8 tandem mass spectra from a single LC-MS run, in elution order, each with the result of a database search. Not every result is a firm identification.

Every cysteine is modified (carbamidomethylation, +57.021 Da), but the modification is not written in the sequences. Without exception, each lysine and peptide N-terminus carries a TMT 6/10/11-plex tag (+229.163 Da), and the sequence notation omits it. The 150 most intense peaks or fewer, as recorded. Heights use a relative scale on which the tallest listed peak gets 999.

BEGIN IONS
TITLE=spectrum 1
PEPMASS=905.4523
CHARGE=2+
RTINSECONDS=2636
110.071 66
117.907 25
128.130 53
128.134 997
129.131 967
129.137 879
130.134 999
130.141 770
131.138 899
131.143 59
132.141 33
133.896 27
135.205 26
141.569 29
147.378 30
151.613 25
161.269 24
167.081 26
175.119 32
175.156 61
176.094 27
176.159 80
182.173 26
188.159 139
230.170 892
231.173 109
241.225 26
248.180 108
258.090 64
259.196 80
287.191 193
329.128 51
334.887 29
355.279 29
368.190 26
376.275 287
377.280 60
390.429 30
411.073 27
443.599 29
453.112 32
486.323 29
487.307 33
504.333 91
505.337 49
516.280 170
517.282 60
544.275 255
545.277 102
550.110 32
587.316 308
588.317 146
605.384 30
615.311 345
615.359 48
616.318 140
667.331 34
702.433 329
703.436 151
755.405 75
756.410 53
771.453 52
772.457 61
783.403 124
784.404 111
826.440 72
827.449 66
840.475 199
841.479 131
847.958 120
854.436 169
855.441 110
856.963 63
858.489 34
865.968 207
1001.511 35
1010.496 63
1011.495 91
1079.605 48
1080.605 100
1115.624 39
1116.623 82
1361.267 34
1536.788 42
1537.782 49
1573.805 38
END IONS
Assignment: GPCAPAASS[Phospho]PTQK (confidence 95%)
Peak identities:
| m/z | ion |
|---|---|
| 376.275 | y1 +K |
| 504.333 | y2 +Q |
| 605.384 | y3 +T |
| 702.433 | y4 +P |
| 287.191 | b1 +G |
| 544.275 | b3 +PC |
| 615.311 | b4 +A |
| 783.403 | b6 +PA |
| 854.436 | b7 +A |
| 486.323 | y2-H2O |
| 487.307 | y2-NH3 |
| 771.453 | y5-H3PO4 |
| 858.489 | y6-H3PO4 |
| 1010.496 | b9-H3PO4 |
| 259.196 | a1 |
| 516.280 | a3 |
| 587.316 | a4 |
| 755.405 | a6 |
| 826.440 | a7 |
| 329.128 | internal PCA |
| 230.170 | intact tag |
| 128.130 | reporter ion |
| 128.134 | reporter ion |
| 129.131 | reporter ion |
| 129.137 | reporter ion |
| 130.134 | reporter ion |
| 130.141 | reporter ion |
| 131.138 | reporter ion |
| 131.143 | reporter ion |
| 132.141 | reporter ion 13C |
| 231.173 | intact tag 13C |
| 377.280 | y1 13C |
| 505.337 | y2 13C |
| 517.282 | a3 13C |
| 545.277 | b3 13C |
| 588.317 | a4 13C |
| 616.318 | b4 13C |
| 703.436 | y4 13C |
| 756.410 | a6 13C |
| 784.404 | b6 13C |
| 827.449 | a7 13C |
| 855.441 | b7 13C |

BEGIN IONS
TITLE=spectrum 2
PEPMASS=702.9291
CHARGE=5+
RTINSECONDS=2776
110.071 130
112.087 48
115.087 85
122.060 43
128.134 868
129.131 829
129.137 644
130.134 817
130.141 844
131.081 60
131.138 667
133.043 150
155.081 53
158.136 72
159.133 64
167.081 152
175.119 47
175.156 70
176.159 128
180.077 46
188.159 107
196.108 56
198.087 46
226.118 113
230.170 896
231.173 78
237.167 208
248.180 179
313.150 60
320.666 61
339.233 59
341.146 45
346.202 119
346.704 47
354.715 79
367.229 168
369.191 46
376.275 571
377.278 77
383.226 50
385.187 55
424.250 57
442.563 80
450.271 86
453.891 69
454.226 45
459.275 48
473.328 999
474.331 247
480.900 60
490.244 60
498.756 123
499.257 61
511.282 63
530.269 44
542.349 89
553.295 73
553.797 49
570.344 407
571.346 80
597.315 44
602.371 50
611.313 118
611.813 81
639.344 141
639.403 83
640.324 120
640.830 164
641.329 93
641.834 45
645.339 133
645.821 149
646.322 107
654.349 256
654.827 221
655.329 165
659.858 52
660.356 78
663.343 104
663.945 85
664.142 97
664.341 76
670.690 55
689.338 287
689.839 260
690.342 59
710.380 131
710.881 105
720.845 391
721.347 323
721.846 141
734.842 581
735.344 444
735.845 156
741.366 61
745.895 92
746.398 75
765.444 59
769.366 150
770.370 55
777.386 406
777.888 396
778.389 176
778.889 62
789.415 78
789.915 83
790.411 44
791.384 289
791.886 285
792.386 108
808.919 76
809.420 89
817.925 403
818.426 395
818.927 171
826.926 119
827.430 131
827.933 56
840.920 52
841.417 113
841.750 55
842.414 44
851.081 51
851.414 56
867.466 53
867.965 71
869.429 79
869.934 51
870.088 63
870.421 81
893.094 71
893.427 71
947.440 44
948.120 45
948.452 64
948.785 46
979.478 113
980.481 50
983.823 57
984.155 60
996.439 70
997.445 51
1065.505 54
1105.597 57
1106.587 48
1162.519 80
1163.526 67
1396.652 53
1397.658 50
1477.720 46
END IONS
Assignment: HGSEEARPQSCLVGSATGRPGGEGS[Phospho]PS[Phospho]PK (confidence 65%); else HGSEEARPQSCLVGSAT[Phospho]GRPGGEGSPS[Phospho]PK (confidence 10%); else HGSEEARPQSCLVGS[Phospho]ATGRPGGEGSPS[Phospho]PK (confidence 10%); else HGSEEARPQSCLVGSAT[Phospho]GRPGGEGS[Phospho]PSPK (confidence 5%)
The peaks do not settle the modification site.
Peak identities under the best match:
| m/z | ion |
|---|---|
| 376.275 | y1 +K |
| 473.328 | y2 +P |
| 237.167 | y2 2+ |
| 369.191 | y4 2+ +PS[Phospho] |
| 367.229 | b1 +H |
| 424.250 | b2 +G |
| 511.282 | b3 +S |
| 640.324 | b4 +E |
| 320.666 | b4 2+ |
| 769.366 | b5 +E |
| 385.187 | b5 2+ |
| 498.756 | b7 2+ +AR |
| 611.313 | b9 2+ +PQ |
| 654.827 | b10 2+ +S |
| 734.842 | b11 2+ +C |
| 791.384 | b12 2+ +L |
| 840.920 | b13 2+ +V |
| 869.429 | b14 2+ +G |
| 542.349 | y3-H3PO4 |
| 639.403 | y4-H3PO4 |
| 979.478 | b7-NH3 |
| 490.244 | b7-NH3 2+ |
| 645.821 | b10-H2O 2+ |
| 339.233 | a1 |
| 313.150 | internal PQS |
| 341.146 | internal PGGE |
| 110.071 | imm. H |
| 112.087 | imm. R-NH3 |
| 133.043 | imm. C(cam) |
| 230.170 | intact tag |
| 128.134 | reporter ion |
| 129.131 | reporter ion |
| 129.137 | reporter ion |
| 130.134 | reporter ion |
| 130.141 | reporter ion |
| 131.138 | reporter ion |
| 231.173 | intact tag 13C |
| 377.278 | y1 13C |
| 474.331 | y2 13C |
| 499.257 | b7 2+ 13C |
| 611.813 | b9 2+ 13C |
| 641.329 | b4 13C |
| 646.322 | b10-H2O 2+ 13C |
| 655.329 | b10 2+ 13C |
| 735.344 | b11 2+ 13C |
| 735.845 | b11 2+ 13C2 |
| 770.370 | b5 13C |
| 791.886 | b12 2+ 13C |
| 792.386 | b12 2+ 13C2 |
| 869.934 | b14 2+ 13C |
| 980.481 | b7-NH3 13C |

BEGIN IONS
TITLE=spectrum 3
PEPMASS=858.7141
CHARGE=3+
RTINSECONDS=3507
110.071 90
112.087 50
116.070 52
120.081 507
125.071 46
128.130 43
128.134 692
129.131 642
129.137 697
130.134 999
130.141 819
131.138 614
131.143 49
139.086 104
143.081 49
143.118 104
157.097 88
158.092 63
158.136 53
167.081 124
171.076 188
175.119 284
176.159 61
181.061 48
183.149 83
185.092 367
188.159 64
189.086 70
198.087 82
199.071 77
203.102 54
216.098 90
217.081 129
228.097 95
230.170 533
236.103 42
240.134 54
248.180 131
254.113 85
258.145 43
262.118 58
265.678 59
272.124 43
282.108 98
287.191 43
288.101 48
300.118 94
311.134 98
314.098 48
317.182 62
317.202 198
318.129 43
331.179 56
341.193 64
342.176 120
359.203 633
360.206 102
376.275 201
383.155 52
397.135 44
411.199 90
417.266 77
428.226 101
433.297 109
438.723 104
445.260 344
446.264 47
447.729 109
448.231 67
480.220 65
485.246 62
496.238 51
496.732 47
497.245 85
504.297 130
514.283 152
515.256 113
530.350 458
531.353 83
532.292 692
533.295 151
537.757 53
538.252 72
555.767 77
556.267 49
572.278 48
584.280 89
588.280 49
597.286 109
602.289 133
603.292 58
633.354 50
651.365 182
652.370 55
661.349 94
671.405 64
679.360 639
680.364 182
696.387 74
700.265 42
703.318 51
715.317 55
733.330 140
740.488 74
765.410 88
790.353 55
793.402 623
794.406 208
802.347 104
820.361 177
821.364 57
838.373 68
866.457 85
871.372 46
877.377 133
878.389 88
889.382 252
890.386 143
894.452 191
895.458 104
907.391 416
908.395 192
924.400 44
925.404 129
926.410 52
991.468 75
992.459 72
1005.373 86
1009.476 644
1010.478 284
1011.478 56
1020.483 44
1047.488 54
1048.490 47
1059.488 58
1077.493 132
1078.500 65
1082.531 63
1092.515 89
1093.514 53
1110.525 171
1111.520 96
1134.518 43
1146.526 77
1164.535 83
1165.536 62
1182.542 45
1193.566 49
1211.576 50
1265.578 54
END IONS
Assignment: SQSFNTDTTTSGISSMSSS[Phospho]PSR (confidence 95%)
Peak identities:
| m/z | ion |
|---|---|
| 175.119 | y1 +R |
| 359.203 | y3 +PS |
| 700.265 | y6 +SSS[Phospho] |
| 1005.373 | y9 +SSM |
| 317.202 | b1 +S |
| 445.260 | b2 +Q |
| 532.292 | b3 +S |
| 679.360 | b4 +F |
| 793.402 | b5 +N |
| 894.452 | b6 +T |
| 1009.476 | b7 +D |
| 1110.525 | b8 +T |
| 1211.576 | b9 +T |
| 158.092 | y1-NH3 |
| 341.193 | y3-H2O |
| 342.176 | y3-NH3 |
| 602.289 | y6-H3PO4 |
| 733.330 | y7-H3PO4 |
| 820.361 | y8-H3PO4 |
| 907.391 | y9-H3PO4 |
| 1020.483 | y10-H3PO4 |
| 1077.493 | y11-H3PO4 |
| 1164.535 | y12-H3PO4 |
| 1265.578 | y13-H3PO4 |
| 514.283 | b3-H2O |
| 661.349 | b4-H2O |
| 991.468 | b7-H2O |
| 992.459 | b7-NH3 |
| 1092.515 | b8-H2O |
| 1193.566 | b9-H2O |
| 417.266 | a2 |
| 504.297 | a3 |
| 651.365 | a4 |
| 765.410 | a5 |
| 866.457 | a6 |
| 1082.531 | a8 |
| 157.097 | internal PS-CO |
| 167.081 | internal PS-H2O |
| 171.076 | internal TS-H2O |
| 185.092 | internal PS |
| 189.086 | internal TS |
| 198.087 | internal QS-H2O |
| 199.071 | internal TD-H2O |
| 203.102 | internal TT |
| 216.098 | internal QS |
| 217.081 | internal TD |
| 240.134 | internal SGI-H2O |
| 258.145 | internal SGI |
| 262.118 | internal FN |
| 300.118 | internal TDT-H2O |
| 318.129 | internal TDT |
| 112.087 | imm. R-NH3 |
| 120.081 | imm. F |
| 230.170 | intact tag |
| 128.130 | reporter ion |
| 128.134 | reporter ion |
| 129.131 | reporter ion |
| 129.137 | reporter ion |
| 130.134 | reporter ion |
| 130.141 | reporter ion |
| 131.138 | reporter ion |
| 131.143 | reporter ion |
| 360.206 | y3 13C |
| 446.264 | b2 13C |
| 533.295 | b3 13C |
| 603.292 | y6-H3PO4 13C |
| 652.370 | a4 13C |
| 680.364 | b4 13C |
| 794.406 | b5 13C |
| 821.364 | y8-H3PO4 13C |
| 895.458 | b6 13C |
| 908.395 | y9-H3PO4 13C |
| 1010.478 | b7 13C |
| 1011.478 | b7 13C2 |
| 1078.500 | y11-H3PO4 13C |
| 1093.514 | b8-H2O 13C |
| 1111.520 | b8 13C |
| 1165.536 | y12-H3PO4 13C |

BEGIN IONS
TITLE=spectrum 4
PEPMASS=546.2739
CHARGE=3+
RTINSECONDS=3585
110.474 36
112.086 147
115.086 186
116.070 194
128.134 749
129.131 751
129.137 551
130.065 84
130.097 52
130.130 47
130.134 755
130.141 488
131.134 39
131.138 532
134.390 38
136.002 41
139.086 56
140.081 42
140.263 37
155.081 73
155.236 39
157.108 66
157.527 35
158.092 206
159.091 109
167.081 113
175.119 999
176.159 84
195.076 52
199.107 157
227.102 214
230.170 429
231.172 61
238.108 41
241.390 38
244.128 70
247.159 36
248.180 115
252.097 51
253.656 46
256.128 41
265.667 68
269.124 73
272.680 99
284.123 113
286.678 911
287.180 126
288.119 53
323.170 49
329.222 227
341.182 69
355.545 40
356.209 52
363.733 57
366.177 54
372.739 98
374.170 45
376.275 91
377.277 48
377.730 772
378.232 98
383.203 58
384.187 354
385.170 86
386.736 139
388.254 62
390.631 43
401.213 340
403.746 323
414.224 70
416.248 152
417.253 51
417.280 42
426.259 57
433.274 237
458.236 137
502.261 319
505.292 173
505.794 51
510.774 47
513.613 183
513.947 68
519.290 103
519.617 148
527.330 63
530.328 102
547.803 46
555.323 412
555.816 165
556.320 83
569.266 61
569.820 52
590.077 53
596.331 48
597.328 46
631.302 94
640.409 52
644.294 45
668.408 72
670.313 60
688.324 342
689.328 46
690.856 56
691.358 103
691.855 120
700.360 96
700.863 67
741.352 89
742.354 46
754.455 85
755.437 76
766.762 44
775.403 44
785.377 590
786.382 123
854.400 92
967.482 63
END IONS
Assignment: WRLS[Phospho]PGETPER (confidence 99%)
Peak identities:
| m/z | ion |
|---|---|
| 175.119 | y1 +R |
| 401.213 | y3 +PE |
| 502.261 | y4 +T |
| 631.302 | y5 +E |
| 688.324 | y6 +G |
| 785.377 | y7 +P |
| 416.248 | b1 +W |
| 286.678 | b2 2+ +R |
| 157.108 | y1-H2O |
| 158.092 | y1-NH3 |
| 383.203 | y3-H2O |
| 384.187 | y3-NH3 |
| 670.313 | y6-H2O |
| 854.400 | y8-H3PO4 |
| 967.482 | y9-H3PO4 |
| 555.323 | b2-NH3 |
| 668.408 | b3-NH3 |
| 754.455 | b4-H3PO4 |
| 377.730 | b4-H3PO4 2+ |
| 426.259 | b5-H3PO4 2+ |
| 519.290 | b7-H3PO4 2+ |
| 388.254 | a1 |
| 513.613 | precursor-H3PO4 3+ |
| 155.081 | internal PG |
| 199.107 | internal TP |
| 227.102 | internal PE |
| 284.123 | internal PGE |
| 288.119 | internal GET |
| 385.170 | internal PGET |
| 112.086 | imm. R-NH3 |
| 159.091 | imm. W |
| 230.170 | intact tag |
| 128.134 | reporter ion |
| 129.131 | reporter ion |
| 129.137 | reporter ion |
| 130.130 | reporter ion |
| 130.134 | reporter ion |
| 130.141 | reporter ion |
| 131.134 | reporter ion |
| 131.138 | reporter ion |
| 231.172 | intact tag 13C |
| 287.180 | b2 2+ 13C |
| 378.232 | b4-H3PO4 2+ 13C |
| 417.253 | b1 13C |
| 513.947 | precursor-H3PO4 3+ 13C |
| 689.328 | y6 13C |
| 786.382 | y7 13C |

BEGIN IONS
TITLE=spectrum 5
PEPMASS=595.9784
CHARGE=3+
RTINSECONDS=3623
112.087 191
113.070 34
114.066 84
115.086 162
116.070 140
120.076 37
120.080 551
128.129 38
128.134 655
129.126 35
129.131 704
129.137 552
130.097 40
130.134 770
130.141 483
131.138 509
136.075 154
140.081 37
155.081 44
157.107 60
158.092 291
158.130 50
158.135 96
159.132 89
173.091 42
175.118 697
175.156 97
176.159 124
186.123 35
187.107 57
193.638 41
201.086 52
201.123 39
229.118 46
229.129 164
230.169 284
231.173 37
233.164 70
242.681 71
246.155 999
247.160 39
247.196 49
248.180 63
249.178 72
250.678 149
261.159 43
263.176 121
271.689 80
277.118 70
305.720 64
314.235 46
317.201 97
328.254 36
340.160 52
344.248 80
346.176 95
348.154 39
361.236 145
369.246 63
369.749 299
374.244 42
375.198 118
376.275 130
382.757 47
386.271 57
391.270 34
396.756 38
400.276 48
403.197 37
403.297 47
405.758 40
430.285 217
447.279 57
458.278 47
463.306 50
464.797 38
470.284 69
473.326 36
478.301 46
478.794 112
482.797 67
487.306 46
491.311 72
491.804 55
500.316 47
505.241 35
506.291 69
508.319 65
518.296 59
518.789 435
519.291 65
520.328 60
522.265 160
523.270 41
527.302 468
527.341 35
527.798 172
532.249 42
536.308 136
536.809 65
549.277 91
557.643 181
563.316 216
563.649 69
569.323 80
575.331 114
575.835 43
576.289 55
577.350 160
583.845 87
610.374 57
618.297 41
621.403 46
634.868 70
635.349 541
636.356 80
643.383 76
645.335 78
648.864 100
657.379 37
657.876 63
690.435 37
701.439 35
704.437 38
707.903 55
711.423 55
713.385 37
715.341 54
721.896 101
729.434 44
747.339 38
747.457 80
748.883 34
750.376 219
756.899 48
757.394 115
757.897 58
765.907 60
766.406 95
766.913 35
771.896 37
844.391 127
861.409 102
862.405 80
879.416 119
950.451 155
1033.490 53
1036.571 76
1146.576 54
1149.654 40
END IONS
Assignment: RRLT[Phospho]AEDLFEAR (confidence 99%)
Peak identities:
| m/z | ion |
|---|---|
| 175.118 | y1 +R |
| 246.155 | y2 +A |
| 375.198 | y3 +E |
| 522.265 | y4 +F |
| 635.349 | y5 +L |
| 750.376 | y6 +D |
| 879.416 | y7 +E |
| 950.451 | y8 +A |
| 386.271 | b1 +R |
| 193.638 | b1 2+ |
| 271.689 | b2 2+ +R |
| 576.289 | b7 2+ |
| 157.107 | y1-H2O |
| 158.092 | y1-NH3 |
| 229.129 | y2-NH3 |
| 505.241 | y4-NH3 |
| 861.409 | y7-H2O |
| 1033.490 | y9-H3PO4 |
| 1146.576 | y10-H3PO4 |
| 263.176 | b2-NH3 2+ |
| 369.749 | b4-H3PO4 2+ |
| 527.302 | b7-H3PO4 2+ |
| 583.845 | b8-H3PO4 2+ |
| 657.379 | b9-H3PO4 2+ |
| 721.896 | b10-H3PO4 2+ |
| 563.316 | precursor-H3PO4 3+ |
| 173.091 | internal AE-CO |
| 201.086 | internal AE |
| 201.123 | internal DL-CO |
| 229.118 | internal DL |
| 233.164 | internal LF-CO |
| 261.159 | internal LF |
| 277.118 | internal FE |
| 348.154 | internal FEA |
| 112.087 | imm. R-NH3 |
| 120.080 | imm. F |
| 230.169 | intact tag |
| 128.129 | reporter ion |
| 128.134 | reporter ion |
| 129.126 | reporter ion |
| 129.131 | reporter ion |
| 129.137 | reporter ion |
| 130.134 | reporter ion |
| 130.141 | reporter ion |
| 131.138 | reporter ion |
| 231.173 | intact tag 13C |
| 247.160 | y2 13C |
| 523.270 | y4 13C |
| 563.649 | precursor-H3PO4 3+ 13C |
| 636.356 | y5 13C |
| 862.405 | y7-H2O 13C |

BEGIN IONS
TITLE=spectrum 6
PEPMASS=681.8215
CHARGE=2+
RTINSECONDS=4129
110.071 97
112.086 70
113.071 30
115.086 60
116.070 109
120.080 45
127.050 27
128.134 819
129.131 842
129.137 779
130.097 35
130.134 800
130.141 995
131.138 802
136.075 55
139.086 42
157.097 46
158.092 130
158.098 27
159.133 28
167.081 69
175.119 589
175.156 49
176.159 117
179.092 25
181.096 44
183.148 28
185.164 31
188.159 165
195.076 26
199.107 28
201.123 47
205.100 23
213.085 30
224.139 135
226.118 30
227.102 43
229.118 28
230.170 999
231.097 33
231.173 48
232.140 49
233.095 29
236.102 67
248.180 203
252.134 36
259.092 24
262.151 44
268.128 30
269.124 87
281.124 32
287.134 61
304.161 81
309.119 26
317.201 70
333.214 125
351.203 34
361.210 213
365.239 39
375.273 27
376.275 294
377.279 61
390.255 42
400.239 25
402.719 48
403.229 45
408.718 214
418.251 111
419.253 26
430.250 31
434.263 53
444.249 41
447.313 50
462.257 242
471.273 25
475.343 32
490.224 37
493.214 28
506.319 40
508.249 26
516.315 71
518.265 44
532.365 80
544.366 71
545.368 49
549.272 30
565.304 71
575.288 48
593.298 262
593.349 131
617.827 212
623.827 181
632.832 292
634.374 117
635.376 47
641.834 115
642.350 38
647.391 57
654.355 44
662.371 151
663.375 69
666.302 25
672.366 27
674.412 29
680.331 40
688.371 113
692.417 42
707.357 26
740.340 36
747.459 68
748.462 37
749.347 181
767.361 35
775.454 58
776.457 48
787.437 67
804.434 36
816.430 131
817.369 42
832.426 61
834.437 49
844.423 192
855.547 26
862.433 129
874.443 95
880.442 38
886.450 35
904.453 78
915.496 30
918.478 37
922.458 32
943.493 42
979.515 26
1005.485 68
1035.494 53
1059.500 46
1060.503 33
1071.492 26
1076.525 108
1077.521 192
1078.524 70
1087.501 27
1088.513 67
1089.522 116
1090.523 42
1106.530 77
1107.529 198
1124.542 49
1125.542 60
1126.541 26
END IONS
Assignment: MTMSS[Phospho]LVER (confidence 75%); else MTMS[Phospho]SLVER (confidence 20%)
The peaks do not settle the modification site.
Peak identities under the best match:
| m/z | ion |
|---|---|
| 175.119 | y1 +R |
| 304.161 | y2 +E |
| 403.229 | y3 +V |
| 516.315 | y4 +L |
| 361.210 | b1 +M |
| 462.257 | b2 +T |
| 593.298 | b3 +M |
| 158.092 | y1-NH3 |
| 287.134 | y2-NH3 |
| 672.366 | y6-H3PO4 |
| 904.453 | y8-H3PO4 |
| 444.249 | b2-H2O |
| 575.288 | b3-H2O |
| 749.347 | b5-H3PO4 |
| 862.433 | b6-H3PO4 |
| 333.214 | a1 |
| 434.263 | a2 |
| 565.304 | a3 |
| 632.832 | precursor-H3PO4 2+ |
| 112.086 | imm. R-NH3 |
| 230.170 | intact tag |
| 128.134 | reporter ion |
| 129.131 | reporter ion |
| 129.137 | reporter ion |
| 130.134 | reporter ion |
| 130.141 | reporter ion |
| 131.138 | reporter ion |
| 231.173 | intact tag 13C |

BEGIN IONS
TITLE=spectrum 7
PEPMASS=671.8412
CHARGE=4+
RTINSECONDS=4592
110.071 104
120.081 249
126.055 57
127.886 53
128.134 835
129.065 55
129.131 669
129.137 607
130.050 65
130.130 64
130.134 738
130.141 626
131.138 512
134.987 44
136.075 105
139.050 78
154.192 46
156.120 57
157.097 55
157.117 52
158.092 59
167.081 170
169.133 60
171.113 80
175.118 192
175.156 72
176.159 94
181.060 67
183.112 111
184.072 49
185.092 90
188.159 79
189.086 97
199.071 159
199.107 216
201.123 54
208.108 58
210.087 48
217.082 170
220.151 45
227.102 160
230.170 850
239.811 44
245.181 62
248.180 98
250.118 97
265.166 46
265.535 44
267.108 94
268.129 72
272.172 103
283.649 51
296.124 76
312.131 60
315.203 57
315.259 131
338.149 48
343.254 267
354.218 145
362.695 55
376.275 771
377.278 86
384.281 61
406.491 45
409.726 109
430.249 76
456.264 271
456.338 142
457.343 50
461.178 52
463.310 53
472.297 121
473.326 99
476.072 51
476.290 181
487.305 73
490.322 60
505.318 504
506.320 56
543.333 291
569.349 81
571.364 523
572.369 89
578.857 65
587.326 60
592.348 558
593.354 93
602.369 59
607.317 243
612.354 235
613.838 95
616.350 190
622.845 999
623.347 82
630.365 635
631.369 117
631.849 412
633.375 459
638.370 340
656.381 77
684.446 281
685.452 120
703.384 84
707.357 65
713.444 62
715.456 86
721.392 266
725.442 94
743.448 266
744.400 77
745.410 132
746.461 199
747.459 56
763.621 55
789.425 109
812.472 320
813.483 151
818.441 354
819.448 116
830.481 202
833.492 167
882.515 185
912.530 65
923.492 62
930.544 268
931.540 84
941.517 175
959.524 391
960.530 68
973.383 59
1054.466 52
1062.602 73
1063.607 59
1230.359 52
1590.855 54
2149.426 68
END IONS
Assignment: IEASLSEVS[Phospho]EAGASNPSLQEK (confidence 55%); else IEASLSEVSEAGAS[Phospho]NPSLQEK (confidence 40%)
The peaks do not settle the modification site.
Peak identities under the best match:
| m/z | ion |
|---|---|
| 376.275 | y1 +K |
| 505.318 | y2 +E |
| 633.375 | y3 +Q |
| 746.461 | y4 +L |
| 833.492 | y5 +S |
| 930.544 | y6 +P |
| 343.254 | b1 +I |
| 472.297 | b2 +E |
| 543.333 | b3 +A |
| 630.365 | b4 +S |
| 743.448 | b5 +L |
| 830.481 | b6 +S |
| 959.524 | b7 +E |
| 487.305 | y2-H2O |
| 616.350 | y3-NH3 |
| 912.530 | y6-H2O |
| 612.354 | b4-H2O |
| 725.442 | b5-H2O |
| 812.472 | b6-H2O |
| 941.517 | b7-H2O |
| 315.259 | a1 |
| 602.369 | a4 |
| 715.456 | a5 |
| 230.170 | intact tag |
| 128.134 | reporter ion |
| 129.131 | reporter ion |
| 129.137 | reporter ion |
| 130.130 | reporter ion |
| 130.134 | reporter ion |
| 130.141 | reporter ion |
| 131.138 | reporter ion |
| 377.278 | y1 13C |
| 506.320 | y2 13C |
| 631.369 | b4 13C |
| 747.459 | y4 13C |
| 931.540 | y6 13C |
| 960.530 | b7 13C |

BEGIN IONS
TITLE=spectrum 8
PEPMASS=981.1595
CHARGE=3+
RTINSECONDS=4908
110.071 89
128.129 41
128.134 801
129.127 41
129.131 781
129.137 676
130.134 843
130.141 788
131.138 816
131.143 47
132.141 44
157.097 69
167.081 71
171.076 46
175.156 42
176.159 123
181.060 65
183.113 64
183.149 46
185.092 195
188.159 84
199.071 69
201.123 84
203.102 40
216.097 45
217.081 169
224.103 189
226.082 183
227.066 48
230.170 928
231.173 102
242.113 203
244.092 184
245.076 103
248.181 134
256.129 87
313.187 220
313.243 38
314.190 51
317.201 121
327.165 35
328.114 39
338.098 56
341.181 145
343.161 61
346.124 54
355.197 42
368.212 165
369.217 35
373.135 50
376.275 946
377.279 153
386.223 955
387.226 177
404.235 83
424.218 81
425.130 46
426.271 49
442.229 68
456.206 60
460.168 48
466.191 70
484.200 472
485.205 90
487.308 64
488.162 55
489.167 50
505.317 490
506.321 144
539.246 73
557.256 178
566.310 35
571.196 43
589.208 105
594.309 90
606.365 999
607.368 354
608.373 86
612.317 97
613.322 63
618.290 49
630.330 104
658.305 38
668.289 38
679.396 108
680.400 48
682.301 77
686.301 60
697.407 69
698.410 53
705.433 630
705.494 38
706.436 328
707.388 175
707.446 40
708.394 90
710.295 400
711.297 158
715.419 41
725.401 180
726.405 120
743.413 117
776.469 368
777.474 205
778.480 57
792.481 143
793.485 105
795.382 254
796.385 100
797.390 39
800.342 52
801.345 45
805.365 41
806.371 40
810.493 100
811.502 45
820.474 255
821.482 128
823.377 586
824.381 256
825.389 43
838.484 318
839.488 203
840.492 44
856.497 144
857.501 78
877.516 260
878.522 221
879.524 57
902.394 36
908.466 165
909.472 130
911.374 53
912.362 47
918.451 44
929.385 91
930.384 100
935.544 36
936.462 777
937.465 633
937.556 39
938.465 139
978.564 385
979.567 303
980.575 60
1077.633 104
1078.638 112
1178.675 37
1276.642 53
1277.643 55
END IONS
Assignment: SS[Phospho]PELLPSGVTDENEVTTAVTEK (confidence 98%)
Peak identities:
| m/z | ion |
|---|---|
| 376.275 | y1 +K |
| 505.317 | y2 +E |
| 606.365 | y3 +T |
| 705.433 | y4 +V |
| 776.469 | y5 +A |
| 877.516 | y6 +T |
| 978.564 | y7 +T |
| 1077.633 | y8 +V |
| 317.201 | b1 +S |
| 484.200 | b2 +S[Phospho] |
| 710.295 | b4 +PE |
| 823.377 | b5 +L |
| 936.462 | b6 +L |
| 1276.642 | b10 |
| 487.308 | y2-H2O |
| 386.223 | b2-H3PO4 |
| 466.191 | b2-H2O |
| 612.317 | b4-H3PO4 |
| 725.401 | b5-H3PO4 |
| 805.365 | b5-H2O |
| 838.484 | b6-H3PO4 |
| 918.451 | b6-H2O |
| 935.544 | b7-H3PO4 |
| 456.206 | a2 |
| 682.301 | a4 |
| 795.382 | a5 |
| 908.466 | a6 |
| 157.097 | internal GV |
| 167.081 | internal PS-H2O |
| 183.113 | internal VT-H2O |
| 185.092 | internal PS |
| 199.071 | internal TD-H2O |
| 201.123 | internal VT |
| 203.102 | internal TT |
| 216.097 | internal EN-CO |
| 217.081 | internal TD |
| 224.103 | internal PSG-H2O |
| 226.082 | internal EN-H2O |
| 227.066 | internal DE-H2O |
| 242.113 | internal PSG |
| 244.092 | internal EN |
| 245.076 | internal DE |
| 328.114 | internal TDE-H2O |
| 341.181 | internal PSGV |
| 343.161 | internal NEV |
| 346.124 | internal TDE |
| 355.197 | internal LPSG |
| 373.135 | internal ENE |
| 442.229 | internal PSGVT |
| 460.168 | internal TDEN |
| 488.162 | internal DENE |
| 557.256 | internal PSGVTD |
| 230.170 | intact tag |
| 128.129 | reporter ion |
| 128.134 | reporter ion |
| 129.127 | reporter ion |
| 129.131 | reporter ion |
| 129.137 | reporter ion |
| 130.134 | reporter ion |
| 130.141 | reporter ion |
| 131.138 | reporter ion |
| 131.143 | reporter ion |
| 132.141 | reporter ion 13C |
| 231.173 | intact tag 13C |
| 377.279 | y1 13C |
| 387.226 | b2-H3PO4 13C |
| 485.205 | b2 13C |
| 506.321 | y2 13C |
| 607.368 | y3 13C |
| 608.373 | y3 13C2 |
| 613.322 | b4-H3PO4 13C |
| 706.436 | y4 13C |
| 707.446 | y4 13C2 |
| 711.297 | b4 13C |
| 726.405 | b5-H3PO4 13C |
| 777.474 | y5 13C |
| 778.480 | y5 13C2 |
| 796.385 | a5 13C |
| 797.390 | a5 13C2 |
| 806.371 | b5-H2O 13C |
| 824.381 | b5 13C |
| 825.389 | b5 13C2 |
| 839.488 | b6-H3PO4 13C |
| 840.492 | b6-H3PO4 13C2 |
| 878.522 | y6 13C |
| 879.524 | y6 13C2 |
| 909.472 | a6 13C |
| 937.465 | b6 13C |
| 938.465 | b6 13C2 |
| 979.567 | y7 13C |
| 980.575 | y7 13C2 |
| 1078.638 | y8 13C |
| 1277.643 | b10 13C |

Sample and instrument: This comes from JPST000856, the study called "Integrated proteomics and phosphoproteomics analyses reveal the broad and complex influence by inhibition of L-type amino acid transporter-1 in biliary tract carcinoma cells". The sample was prepared from Homo sapiens. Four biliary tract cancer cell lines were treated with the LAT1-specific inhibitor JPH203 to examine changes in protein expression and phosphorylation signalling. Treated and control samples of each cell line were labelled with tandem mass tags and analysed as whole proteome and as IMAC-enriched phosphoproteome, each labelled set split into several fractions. The digestion used trypsin. Measurements were performed with Q Exactive as the instrument.